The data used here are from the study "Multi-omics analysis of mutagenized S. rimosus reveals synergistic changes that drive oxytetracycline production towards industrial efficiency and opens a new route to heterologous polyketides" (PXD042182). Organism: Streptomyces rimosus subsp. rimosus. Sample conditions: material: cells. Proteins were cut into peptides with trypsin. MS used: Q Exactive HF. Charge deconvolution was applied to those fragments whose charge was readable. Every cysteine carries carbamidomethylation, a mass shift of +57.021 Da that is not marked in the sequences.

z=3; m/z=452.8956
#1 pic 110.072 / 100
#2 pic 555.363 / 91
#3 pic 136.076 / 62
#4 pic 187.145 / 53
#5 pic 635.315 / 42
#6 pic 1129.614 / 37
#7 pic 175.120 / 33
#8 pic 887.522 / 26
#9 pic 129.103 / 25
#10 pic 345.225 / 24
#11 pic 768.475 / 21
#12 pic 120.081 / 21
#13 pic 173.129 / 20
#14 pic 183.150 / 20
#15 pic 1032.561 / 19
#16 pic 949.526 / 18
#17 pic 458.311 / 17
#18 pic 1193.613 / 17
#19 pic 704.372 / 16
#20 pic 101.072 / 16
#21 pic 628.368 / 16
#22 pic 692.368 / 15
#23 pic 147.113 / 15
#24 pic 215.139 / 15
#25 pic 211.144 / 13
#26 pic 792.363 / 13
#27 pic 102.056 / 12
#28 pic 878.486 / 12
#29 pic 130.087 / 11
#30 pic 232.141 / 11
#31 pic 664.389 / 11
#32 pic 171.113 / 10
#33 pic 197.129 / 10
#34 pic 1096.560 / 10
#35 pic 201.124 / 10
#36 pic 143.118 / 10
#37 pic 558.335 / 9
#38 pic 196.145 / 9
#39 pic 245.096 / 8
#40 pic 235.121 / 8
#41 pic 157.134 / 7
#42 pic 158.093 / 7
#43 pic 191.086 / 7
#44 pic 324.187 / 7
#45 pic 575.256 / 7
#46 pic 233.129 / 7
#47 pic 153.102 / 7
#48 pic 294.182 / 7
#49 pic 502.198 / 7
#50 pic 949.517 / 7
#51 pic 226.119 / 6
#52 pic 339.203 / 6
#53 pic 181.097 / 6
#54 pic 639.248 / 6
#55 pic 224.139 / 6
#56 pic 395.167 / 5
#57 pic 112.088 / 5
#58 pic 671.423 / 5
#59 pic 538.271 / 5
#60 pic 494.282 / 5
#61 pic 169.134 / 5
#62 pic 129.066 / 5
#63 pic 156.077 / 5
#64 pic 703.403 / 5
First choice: YPM[Oxidation]AGEHPLLGR
Confidence: very high
Not ruled out: nothing close
Mods: oxidation on M3 | Formula: C60H93N17O17S | Calculated monoisotopic mass: 1355.6656 Da | Measured neutral mass: 1355.665 Da | Residues the ladder does not order: G5-H7
Peak annotations: {"175.120": "y1", "232.141": "y2", "345.225": "y3", "458.311": "y4", "555.363": "y5", "878.486": "y8", "949.517": "y9", "1096.560": "y10", "1193.613": "y11", "158.093": "y1-NH3", "1032.561": "y10-CH4SO", "1129.614": "y11-CH4SO", "233.129": "a2", "395.167": "internal AGEH", "502.198": "internal PM[Oxidation]AGE", "102.056": "E immonium", "110.072": "H immonium", "112.088": "R-NH3 immonium", "136.076": "Y immonium"}